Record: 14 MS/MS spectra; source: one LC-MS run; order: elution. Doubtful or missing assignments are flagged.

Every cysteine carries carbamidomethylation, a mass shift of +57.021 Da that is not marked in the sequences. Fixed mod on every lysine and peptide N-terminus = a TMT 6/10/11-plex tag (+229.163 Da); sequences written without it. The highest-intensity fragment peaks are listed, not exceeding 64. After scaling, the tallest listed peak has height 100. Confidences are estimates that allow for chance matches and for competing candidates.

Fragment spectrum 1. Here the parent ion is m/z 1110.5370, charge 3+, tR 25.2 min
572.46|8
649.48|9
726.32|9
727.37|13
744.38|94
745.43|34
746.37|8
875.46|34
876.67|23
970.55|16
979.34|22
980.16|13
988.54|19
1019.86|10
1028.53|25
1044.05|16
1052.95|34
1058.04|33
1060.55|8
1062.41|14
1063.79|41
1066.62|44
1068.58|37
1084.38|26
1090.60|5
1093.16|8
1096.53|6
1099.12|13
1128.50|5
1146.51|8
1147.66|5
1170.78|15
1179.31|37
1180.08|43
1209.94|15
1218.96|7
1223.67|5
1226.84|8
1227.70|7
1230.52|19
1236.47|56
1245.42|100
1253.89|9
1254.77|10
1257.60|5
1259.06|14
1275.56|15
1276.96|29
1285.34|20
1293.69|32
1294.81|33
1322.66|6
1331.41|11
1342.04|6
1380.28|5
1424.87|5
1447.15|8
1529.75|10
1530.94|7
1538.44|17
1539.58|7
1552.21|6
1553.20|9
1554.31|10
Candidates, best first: {"RGEGDAPFSEPGTTSTQRPSS[+79.9663]PETATK": "more likely than not", "RGEGDAPFSEPGTTSTQRPS[+79.9663]SPETATK": "less likely"}
Source protein: Serine/arginine repetitive matrix protein 2 (SRRM2, Q9UQ35)
Explained peaks, assuming the first:
* 649.48 = y4
* 875.46 = y6
* 1226.84 = y9
* 1209.94 = y20^2
* 1293.69 = y22^2
* 572.46 = b3
* 744.38 = b5
* 1146.51 = b9
* 1275.56 = b10
* 1052.95 = b18^2
* 1276.96 = b22^2
* 970.55 = y16-H2O^2
* 726.32 = b5-H2O
* 727.37 = b5-NH3
* 1257.60 = b10-H2O
* 1179.31 = b21-H3PO4^2
* 1218.96 = b21-H2O^2
* 979.34 = y16^2 or y17-H3PO4^2
* 745.43 = b5 isotope
* 1147.66 = b9 isotope

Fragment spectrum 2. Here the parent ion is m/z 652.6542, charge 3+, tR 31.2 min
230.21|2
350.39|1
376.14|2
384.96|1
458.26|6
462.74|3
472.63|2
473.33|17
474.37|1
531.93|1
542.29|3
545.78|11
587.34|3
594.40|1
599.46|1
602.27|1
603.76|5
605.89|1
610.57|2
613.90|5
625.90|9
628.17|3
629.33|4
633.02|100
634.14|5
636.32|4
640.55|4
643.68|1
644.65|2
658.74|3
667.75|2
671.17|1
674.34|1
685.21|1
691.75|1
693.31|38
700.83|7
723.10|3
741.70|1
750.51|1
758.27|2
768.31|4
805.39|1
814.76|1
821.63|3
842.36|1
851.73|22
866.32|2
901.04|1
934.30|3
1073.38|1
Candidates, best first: {"LDESMERPES[+79.9663]PK": "almost certain"}
Mods: phosphorylation on S10
Theoretical neutral mass: 1954.9477 Da
Source protein: Chromatin remodeling regulator CECR2 (CECR2, Q9BXF3)
Explained peaks:
* 376.14 = y1
* 473.33 = y2
* 640.55 = y3
* 458.26 = b2
* 587.34 = b3
* 934.30 = b6
* 545.78 = b7^2
* 658.74 = b9^2
* 542.29 = y3-H3PO4
* 768.31 = y5-H3PO4
* 462.74 = y6-H3PO4^2
* 633.02 = y8-H2O^2
* 636.32 = y9-H3PO4^2
* 700.83 = y10-H3PO4^2
* 693.31 = b10-H3PO4^2
* 474.37 = y2 isotope

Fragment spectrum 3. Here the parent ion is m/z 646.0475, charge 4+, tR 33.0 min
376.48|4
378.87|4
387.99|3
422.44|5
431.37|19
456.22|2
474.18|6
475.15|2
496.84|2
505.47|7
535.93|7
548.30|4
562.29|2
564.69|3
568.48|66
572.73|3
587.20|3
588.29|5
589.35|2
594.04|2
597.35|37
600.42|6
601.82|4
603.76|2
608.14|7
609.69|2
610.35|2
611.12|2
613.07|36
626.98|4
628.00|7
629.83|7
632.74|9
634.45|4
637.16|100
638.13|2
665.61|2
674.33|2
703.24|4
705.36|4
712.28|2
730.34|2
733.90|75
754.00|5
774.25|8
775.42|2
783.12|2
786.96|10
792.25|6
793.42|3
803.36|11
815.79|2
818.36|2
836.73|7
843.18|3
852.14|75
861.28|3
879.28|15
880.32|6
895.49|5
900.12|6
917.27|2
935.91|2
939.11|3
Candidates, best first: {"SWDSSSPVDRPEPEAAS[+79.9663]PTTR": "highly likely"}
Mods: phosphorylation on S17
Theoretical neutral mass: 2580.1696 Da
Source protein: Zinc finger C3HC-type protein 1 (ZC3HC1, Q86WB0)
Explained peaks:
* 474.18 = y4
* 712.28 = y6
* 803.36 = y14^2
* 852.14 = y15^2
* 568.48 = y15^3
* 597.35 = y16^3
* 792.25 = b5
* 879.28 = b6
* 786.96 = b12^2
* 793.42 = b5 isotope
* 880.32 = b6 isotope

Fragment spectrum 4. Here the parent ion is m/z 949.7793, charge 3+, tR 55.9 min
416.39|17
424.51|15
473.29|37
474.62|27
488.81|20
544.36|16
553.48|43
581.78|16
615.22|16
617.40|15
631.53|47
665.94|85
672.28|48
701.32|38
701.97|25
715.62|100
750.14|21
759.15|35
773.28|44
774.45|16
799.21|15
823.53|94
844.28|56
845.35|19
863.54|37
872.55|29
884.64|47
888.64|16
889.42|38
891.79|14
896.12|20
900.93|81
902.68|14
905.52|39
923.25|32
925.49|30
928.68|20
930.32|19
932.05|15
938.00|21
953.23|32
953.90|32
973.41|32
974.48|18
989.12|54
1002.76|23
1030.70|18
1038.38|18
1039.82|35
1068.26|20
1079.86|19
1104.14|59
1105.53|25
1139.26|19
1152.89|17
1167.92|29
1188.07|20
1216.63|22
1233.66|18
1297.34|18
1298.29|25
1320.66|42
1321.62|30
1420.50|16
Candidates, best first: {"KMEEEGVS[+79.9663]VSEMEATGAQGPSR": "highly likely"}
Mods: phosphorylation on S8
Theoretical neutral mass: 2846.3233 Da
Source protein: Centromere protein T (CENPT, Q96BT3)
Explained peaks:
* 416.39 = y4
* 615.22 = y6
* 672.28 = y7
* 773.28 = y8
* 844.28 = y9
* 973.41 = y10
* 617.40 = y12^2
* 1320.66 = y13
* 424.51 = b3^2
* 488.81 = b4^2
* 1105.53 = b5
* 581.78 = b6^2
* 631.53 = b7^2
* 872.55 = b11^2
* 938.00 = b12^2
* 1002.76 = b13^2
* 1038.38 = b14^2
* 1152.89 = b17^2
* 1216.63 = b18^2
* 665.94 = b8-H3PO4^2
* 715.62 = b9-H3PO4^2
* 759.15 = b10-H3PO4^2
* 823.53 = b11-H3PO4^2
* 889.42 = b12-H3PO4^2
* 953.90 = b13-H3PO4^2
* 989.12 = b14-H3PO4^2
* 1039.82 = b15-H3PO4^2
* 1068.26 = b16-H3PO4^2
* 1233.66 = y12 or a7
* 774.45 = y8 isotope
* 845.35 = y9 isotope
* 974.48 = y10 isotope
* 1321.62 = y13 isotope

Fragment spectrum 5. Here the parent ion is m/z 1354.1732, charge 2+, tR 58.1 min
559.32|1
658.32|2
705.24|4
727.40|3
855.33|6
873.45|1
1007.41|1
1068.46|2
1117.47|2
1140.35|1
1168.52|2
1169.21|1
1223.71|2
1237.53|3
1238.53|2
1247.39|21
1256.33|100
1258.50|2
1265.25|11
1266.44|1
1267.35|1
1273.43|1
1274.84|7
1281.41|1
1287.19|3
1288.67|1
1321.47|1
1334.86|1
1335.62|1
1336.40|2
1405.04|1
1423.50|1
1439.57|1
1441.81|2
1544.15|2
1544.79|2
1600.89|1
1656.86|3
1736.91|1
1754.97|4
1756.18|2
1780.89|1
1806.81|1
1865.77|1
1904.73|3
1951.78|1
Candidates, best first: {"VETVS[+79.9663]QPSES[+79.9663]PKDTIDK": "more likely than not", "VETVSQPS[+79.9663]ES[+79.9663]PKDTIDK": "less likely"}
Source protein: Protein SCAF11 (SCAF11, Q99590)
Explained peaks, assuming the first:
* 1274.84 = y7
* 1754.97 = y11
* 658.32 = b4
* 1656.86 = y11-H3PO4
* 727.40 = b5-H3PO4
* 855.33 = b6-H3PO4
* 1335.62 = b10-H3PO4

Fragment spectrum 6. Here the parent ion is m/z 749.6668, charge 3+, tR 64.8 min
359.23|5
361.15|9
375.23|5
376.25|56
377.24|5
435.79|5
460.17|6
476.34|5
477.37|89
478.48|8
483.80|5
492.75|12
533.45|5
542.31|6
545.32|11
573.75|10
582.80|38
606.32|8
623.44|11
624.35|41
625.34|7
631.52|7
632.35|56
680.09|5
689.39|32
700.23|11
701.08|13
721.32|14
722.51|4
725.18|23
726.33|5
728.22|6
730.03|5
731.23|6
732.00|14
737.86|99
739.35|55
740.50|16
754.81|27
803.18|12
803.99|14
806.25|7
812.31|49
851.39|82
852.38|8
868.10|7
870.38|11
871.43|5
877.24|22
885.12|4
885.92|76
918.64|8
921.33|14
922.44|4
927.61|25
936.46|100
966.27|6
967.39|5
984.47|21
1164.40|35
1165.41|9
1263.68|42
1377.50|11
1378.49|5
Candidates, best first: {"EADSSSDY[+79.9663]VNMDFTK": "highly likely"}
Mods: phosphorylation on Y8
Theoretical neutral mass: 2245.9856 Da
Source protein: Insulin receptor substrate 4 (IRS4, O14654)
Explained peaks:
* 376.25 = y1
* 477.37 = y2
* 624.35 = y3
* 739.35 = y4
* 870.38 = y5
* 435.79 = y5^2
* 984.47 = y6
* 492.75 = y6^2
* 542.31 = y7^2
* 721.32 = y9^2
* 545.32 = b3
* 806.25 = b6
* 921.33 = b7
* 1164.40 = b8
* 582.80 = b8^2
* 1377.50 = b10
* 689.39 = b10^2
* 754.81 = b11^2
* 812.31 = b12^2
* 885.92 = b13^2
* 936.46 = b14^2
* 460.17 = y2-NH3
* 606.32 = y3-H2O
* 533.45 = y7-H2O^2
* 573.75 = b8-H2O^2
* 623.44 = b9-H2O^2
* 803.18 = b12-H2O^2
* 927.61 = b14-H2O^2
* 632.35 = b9^2 or b4
* 377.24 = y1 isotope
* 478.48 = y2 isotope
* 625.34 = y3 isotope
* 740.50 = y4 isotope
* 871.43 = y5 isotope
* 922.44 = b7 isotope
* 1165.41 = b8 isotope
* 1378.49 = b10 isotope

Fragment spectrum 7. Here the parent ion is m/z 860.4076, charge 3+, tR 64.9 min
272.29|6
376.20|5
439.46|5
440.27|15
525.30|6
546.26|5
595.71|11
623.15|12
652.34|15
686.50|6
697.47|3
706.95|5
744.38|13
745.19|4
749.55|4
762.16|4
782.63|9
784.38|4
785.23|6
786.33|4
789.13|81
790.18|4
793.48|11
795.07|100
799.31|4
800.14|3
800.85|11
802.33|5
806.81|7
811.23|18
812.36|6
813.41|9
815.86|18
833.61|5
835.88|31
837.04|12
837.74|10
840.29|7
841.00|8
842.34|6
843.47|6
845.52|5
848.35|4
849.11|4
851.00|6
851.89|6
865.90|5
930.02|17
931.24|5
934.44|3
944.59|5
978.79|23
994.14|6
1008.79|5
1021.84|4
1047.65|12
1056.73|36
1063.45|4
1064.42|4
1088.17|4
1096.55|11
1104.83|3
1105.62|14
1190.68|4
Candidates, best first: {"RPPSPDVIVLS[+79.9663]DNEQPSS[+79.9663]PR": "highly likely"}
Mods: phosphorylation on S11 and phosphorylation on S18
Theoretical neutral mass: 2578.2033 Da
Source protein: Transcriptional repressor p66-alpha (GATAD2A, Q86YP4)
Explained peaks:
* 272.29 = y2
* 623.15 = y5
* 440.27 = b6^2
* 1190.68 = b9
* 595.71 = b9^2
* 652.34 = b10^2
* 793.48 = b12^2
* 525.30 = y5-H3PO4
* 744.38 = b12-H3PO4^2
* 865.90 = b14-H3PO4^2
* 930.02 = b15-H3PO4^2
* 1105.62 = b18-H3PO4^2

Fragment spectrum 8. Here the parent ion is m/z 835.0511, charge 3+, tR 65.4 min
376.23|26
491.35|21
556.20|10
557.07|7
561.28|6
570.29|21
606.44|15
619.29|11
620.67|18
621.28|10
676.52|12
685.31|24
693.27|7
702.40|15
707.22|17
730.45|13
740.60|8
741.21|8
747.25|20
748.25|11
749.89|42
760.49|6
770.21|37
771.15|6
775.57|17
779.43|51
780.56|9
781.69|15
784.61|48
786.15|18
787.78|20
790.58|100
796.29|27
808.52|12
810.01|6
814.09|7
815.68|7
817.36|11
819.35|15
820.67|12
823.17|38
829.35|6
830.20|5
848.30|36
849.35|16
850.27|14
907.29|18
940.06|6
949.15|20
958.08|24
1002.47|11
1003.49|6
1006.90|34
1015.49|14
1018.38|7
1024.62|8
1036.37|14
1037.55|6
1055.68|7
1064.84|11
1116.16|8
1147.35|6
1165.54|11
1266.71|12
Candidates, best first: {"ELFQTPGHTEES[+79.9663]MTDDK": "highly likely", "ELFQTPGHTEESMT[+79.9663]DDK": "less likely"}
Mods: phosphorylation on S12
Theoretical neutral mass: 2502.1391 Da
Source protein: Proliferation marker protein Ki-67 (MKI67, P46013)
Explained peaks, assuming the first:
* 376.23 = y1
* 491.35 = y2
* 606.44 = y3
* 707.22 = y4
* 619.29 = b3
* 747.25 = b4
* 848.30 = b5
* 1002.47 = b7
* 570.29 = b8^2
* 620.67 = b9^2
* 685.31 = b10^2
* 749.89 = b11^2
* 1006.90 = b15^2
* 907.29 = y6-H3PO4
* 1036.37 = y7-H3PO4
* 702.40 = y10-H3PO4^2
* 561.28 = b8-H2O^2
* 784.61 = b12-H3PO4^2
* 958.08 = b15-H3PO4^2
* 1015.49 = b16-H3PO4^2
* 779.43 = y12-H3PO4^2 or y11^2
* 748.25 = b4 isotope
* 849.35 = b5 isotope
* 1003.49 = b7 isotope
* 1037.55 = y7-H3PO4 isotope

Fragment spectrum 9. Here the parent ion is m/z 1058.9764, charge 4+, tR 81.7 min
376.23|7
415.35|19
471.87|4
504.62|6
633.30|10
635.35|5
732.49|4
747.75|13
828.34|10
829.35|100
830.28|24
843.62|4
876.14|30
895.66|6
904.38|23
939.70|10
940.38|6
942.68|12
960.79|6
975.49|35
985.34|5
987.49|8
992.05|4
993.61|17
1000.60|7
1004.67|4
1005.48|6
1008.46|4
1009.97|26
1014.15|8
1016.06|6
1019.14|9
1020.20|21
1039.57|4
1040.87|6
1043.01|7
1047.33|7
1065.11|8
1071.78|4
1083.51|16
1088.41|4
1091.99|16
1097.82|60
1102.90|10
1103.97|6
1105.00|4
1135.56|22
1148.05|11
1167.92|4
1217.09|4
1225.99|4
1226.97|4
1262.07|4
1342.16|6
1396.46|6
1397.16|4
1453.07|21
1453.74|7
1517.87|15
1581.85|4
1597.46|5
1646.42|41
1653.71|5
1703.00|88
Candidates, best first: {"NGFPHPEPDCNPSEAASEESNS[+79.9663]EIEQEIPVEQK": "about even", "NGFPHPEPDCNPSEAASEES[+79.9663]NSEIEQEIPVEQK": "about even"}
Source protein: Nucleolar RNA helicase 2 (DDX21, Q9NR30)
Explained peaks, assuming the first:
* 376.23 = y1
* 633.30 = y3
* 732.49 = y4
* 829.35 = y5
* 415.35 = y5^2
* 942.68 = y6
* 471.87 = y6^2
* 1008.46 = b7
* 747.75 = b11^2
* 904.38 = b14^2
* 939.70 = b15^2
* 975.49 = b16^2
* 1019.14 = b17^2
* 1083.51 = b18^2
* 1148.05 = b19^2
* 1396.46 = b23^2
* 1453.07 = b24^2
* 1517.87 = b25^2
* 1581.85 = b26^2
* 1646.42 = b27^2
* 1703.00 = b28^2
* 985.34 = y15-H3PO4^2
* 1088.41 = b8-NH3
* 1009.97 = b17-H2O^2
* 1597.46 = b27-H3PO4^2
* 1653.71 = b28-H3PO4^2
* 830.28 = y5 isotope

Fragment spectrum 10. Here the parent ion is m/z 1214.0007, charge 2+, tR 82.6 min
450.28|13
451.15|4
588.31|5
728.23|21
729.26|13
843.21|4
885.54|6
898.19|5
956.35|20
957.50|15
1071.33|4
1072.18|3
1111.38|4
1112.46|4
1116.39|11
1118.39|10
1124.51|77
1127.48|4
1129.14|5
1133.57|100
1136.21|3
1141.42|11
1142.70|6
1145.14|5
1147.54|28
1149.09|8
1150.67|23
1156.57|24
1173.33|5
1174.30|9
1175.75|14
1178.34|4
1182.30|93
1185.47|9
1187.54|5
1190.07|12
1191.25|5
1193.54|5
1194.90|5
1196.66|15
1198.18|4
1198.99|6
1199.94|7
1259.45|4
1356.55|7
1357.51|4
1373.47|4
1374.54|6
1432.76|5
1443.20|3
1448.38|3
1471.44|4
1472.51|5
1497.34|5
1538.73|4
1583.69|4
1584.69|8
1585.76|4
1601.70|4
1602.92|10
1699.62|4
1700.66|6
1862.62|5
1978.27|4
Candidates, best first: {"SAAEM[+15.9949]YGS[+79.9663]SFDLDYDFQR": "about even", "SAAEM[+15.9949]YGSS[+79.9663]FDLDYDFQR": "less likely"}
Source protein: Isoform C1 of Heterogeneous nuclear ribonucleoproteins C1/C2 (HNRNPC, P07910-2)
Explained peaks, assuming the first:
* 450.28 = y3
* 728.23 = y5
* 956.35 = y7
* 1472.51 = y11
* 588.31 = b4
* 1356.55 = b10
* 1471.44 = b11
* 1584.69 = b12
* 1699.62 = b13
* 1862.62 = b14
* 1374.54 = y11-H3PO4
* 1111.38 = b9-H3PO4
* 1373.47 = b11-H3PO4
* 1601.70 = b13-H3PO4
* 451.15 = y3 isotope
* 729.26 = y5 isotope
* 957.50 = y7 isotope
* 1112.46 = b9-H3PO4 isotope
* 1357.51 = b10 isotope
* 1585.76 = b12 isotope

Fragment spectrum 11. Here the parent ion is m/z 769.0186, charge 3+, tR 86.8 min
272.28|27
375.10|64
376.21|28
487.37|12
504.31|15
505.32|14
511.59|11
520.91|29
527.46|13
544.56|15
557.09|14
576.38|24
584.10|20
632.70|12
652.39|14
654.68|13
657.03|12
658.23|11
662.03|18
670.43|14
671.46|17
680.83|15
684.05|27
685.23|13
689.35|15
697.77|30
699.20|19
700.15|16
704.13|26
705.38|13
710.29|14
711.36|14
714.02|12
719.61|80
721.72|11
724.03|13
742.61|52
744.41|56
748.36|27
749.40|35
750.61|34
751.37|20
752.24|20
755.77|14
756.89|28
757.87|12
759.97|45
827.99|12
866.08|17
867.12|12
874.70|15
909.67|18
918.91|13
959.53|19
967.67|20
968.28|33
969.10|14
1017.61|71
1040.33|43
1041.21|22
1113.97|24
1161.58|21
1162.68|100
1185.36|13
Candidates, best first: {"AGMSS[+79.9663]NQSISS[+79.9663]PVLDAVPR": "less likely", "AGMSSNQS[+79.9663]ISS[+79.9663]PVLDAVPR": "less likely", "AGMS[+79.9663]SNQSISS[+79.9663]PVLDAVPR": "less likely", "AGMSS[+79.9663]NQS[+79.9663]ISSPVLDAVPR": "less likely"}
Explained peaks, assuming the first:
* 272.28 = y2
* 670.43 = y6
* 576.38 = b4
* 1185.36 = b9
* 1017.61 = b17^2
* 544.56 = b9-H3PO4^2
* 671.46 = b11-H3PO4^2
* 759.97 = b12-H2O^2
* 918.91 = b16-H3PO4^2

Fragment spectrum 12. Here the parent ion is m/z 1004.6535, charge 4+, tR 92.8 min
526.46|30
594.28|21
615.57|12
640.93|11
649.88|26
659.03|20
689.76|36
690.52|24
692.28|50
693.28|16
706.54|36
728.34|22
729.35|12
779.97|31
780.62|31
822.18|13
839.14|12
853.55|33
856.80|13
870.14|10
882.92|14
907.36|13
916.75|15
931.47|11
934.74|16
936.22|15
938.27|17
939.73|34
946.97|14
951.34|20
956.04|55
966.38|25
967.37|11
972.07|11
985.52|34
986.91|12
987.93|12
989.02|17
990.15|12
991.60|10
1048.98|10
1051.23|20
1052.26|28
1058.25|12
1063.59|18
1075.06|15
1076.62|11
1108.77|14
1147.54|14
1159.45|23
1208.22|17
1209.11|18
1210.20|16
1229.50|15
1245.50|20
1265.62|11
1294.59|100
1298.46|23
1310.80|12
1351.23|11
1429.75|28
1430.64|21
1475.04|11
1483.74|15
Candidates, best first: {"FFNSSGSSDASIGDPSQS[+79.9663]DDPDDPDDPDFPGS[+79.9663]PVR": "less likely", "FFNSSGSSDASIGDPS[+79.9663]QSDDPDDPDDPDFPGS[+79.9663]PVR": "less likely", "FFNS[+79.9663]SGSSDASIGDPSQSDDPDDPDDPDFPGS[+79.9663]PVR": "less likely", "FFNSSGSSDAS[+79.9663]IGDPSQSDDPDDPDDPDFPGS[+79.9663]PVR": "less likely"}
Explained peaks, assuming the first:
* 692.28 = y6
* 839.14 = y7
* 1051.23 = y9
* 526.46 = y9^2
* 689.76 = y12^2
* 853.55 = y15^2
* 1052.26 = y18^2
* 1159.45 = y20^2
* 1208.22 = y21^2
* 1265.62 = y22^2
* 1229.50 = b10
* 594.28 = y6-H3PO4
* 936.22 = y8-H2O
* 938.27 = b7-H2O
* 1298.46 = b11-H2O
* 1429.75 = y26^2 or b12
* 693.28 = y6 isotope

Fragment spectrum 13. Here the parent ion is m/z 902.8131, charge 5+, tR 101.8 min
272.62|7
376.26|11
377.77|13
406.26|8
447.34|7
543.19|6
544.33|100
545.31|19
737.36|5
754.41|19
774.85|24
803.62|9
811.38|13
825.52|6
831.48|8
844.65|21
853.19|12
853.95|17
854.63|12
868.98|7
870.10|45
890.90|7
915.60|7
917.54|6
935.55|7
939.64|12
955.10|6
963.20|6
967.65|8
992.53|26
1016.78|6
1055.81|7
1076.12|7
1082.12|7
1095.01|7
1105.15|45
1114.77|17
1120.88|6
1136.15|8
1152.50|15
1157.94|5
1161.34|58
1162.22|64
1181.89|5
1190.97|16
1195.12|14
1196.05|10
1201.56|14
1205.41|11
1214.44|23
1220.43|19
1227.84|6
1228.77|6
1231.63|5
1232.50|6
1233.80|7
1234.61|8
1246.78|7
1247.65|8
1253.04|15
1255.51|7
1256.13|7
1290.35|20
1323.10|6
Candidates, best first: {"YDVDLSLTTQDTEHDM[+15.9949]VISTS[+79.9663]PSGGS[+79.9663]EADIEGPLPAK": "less likely", "YDVDLS[+79.9663]LTTQDTEHDM[+15.9949]VISTSPSGGS[+79.9663]EADIEGPLPAK": "less likely", "YDVDLS[+79.9663]LTTQDTEHDM[+15.9949]VISTS[+79.9663]PSGGSEADIEGPLPAK": "less likely", "YDVDLSLTTQDTEHDM[+15.9949]VISTS[+79.9663]PS[+79.9663]GGSEADIEGPLPAK": "less likely"}
Explained peaks, assuming the first:
* 376.26 = y1
* 447.34 = y2
* 544.33 = y3
* 272.62 = y3^2
* 754.41 = y5
* 377.77 = y5^2
* 811.38 = y6
* 406.26 = y6^2
* 825.52 = y14^2
* 917.54 = y16^2
* 1095.01 = y19^2
* 1201.56 = y21^2
* 1105.15 = b17^2
* 1161.34 = b18^2
* 1205.41 = b19^2
* 1255.51 = b20^2
* 737.36 = y5-NH3
* 1290.35 = b21-H3PO4^2
* 1152.50 = b18-H2O^2 or y21-H3PO4^2
* 545.31 = y3 isotope

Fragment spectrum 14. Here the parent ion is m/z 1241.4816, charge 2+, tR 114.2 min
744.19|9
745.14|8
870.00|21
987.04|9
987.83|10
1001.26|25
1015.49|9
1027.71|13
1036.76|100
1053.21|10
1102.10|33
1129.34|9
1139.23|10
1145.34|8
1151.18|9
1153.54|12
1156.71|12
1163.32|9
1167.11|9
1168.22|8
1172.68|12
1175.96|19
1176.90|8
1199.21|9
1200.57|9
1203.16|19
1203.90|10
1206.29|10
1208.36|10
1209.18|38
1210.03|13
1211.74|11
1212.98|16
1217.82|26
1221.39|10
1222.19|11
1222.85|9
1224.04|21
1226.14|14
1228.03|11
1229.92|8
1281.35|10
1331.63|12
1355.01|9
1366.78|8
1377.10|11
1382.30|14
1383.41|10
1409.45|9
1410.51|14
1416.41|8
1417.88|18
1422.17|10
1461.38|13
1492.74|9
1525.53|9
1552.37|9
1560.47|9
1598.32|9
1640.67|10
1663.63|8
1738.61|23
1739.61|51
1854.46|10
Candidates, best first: {"YFAES[+79.9663]DEEEDDVDFAMFN": "about even"}
Explained peaks:
* 744.19 = y6
* 1331.63 = y11
* 1409.45 = b9
* 1738.61 = b12
* 1640.67 = b12-H3PO4

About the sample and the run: Material from Homo sapiens was analysed. The study examines how short (3 h) amino acid withdrawal remodels the phosphoproteome of cytosolic and nuclear fractions of HEK293T cells. Fractionated samples from fed and starved cells were combined by TMT labelling, enriched for phosphopeptides and split into high-pH fractions. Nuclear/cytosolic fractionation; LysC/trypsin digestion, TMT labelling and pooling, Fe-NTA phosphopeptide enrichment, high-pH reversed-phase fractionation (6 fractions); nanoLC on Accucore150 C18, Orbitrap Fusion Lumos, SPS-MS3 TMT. Sample details: strain: HEK293T; material: cells; extract: phosphopeptide enrichment (Fe-NTA); fraction: 4. The peptides come from proteins digested with trypsin. MS instrument: Orbitrap Fusion Lumos | fragmentation: CID. Fragment masses are of low resolution, good to about 0.5 m/z.